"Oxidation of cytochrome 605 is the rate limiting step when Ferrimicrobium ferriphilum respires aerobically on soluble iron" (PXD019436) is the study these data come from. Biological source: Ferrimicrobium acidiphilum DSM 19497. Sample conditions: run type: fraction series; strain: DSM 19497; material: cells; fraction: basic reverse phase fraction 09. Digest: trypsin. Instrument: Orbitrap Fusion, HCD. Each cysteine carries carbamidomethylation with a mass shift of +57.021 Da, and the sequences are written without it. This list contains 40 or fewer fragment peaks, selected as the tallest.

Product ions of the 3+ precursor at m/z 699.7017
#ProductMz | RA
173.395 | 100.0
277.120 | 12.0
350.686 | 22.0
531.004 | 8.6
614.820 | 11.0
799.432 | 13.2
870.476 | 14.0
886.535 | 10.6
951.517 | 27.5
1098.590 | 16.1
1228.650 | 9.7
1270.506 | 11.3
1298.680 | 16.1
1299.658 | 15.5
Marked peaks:
- 350.686: y6^2+
- 799.432: y7
- 870.476: y8
- 951.517: b10
- 1098.590: b11
- 1298.680: b13
Assignment: VPLLAN[Deamidated]GGLDFEAVPEEVAR
Match confidence: 75%
Runners-up: n/a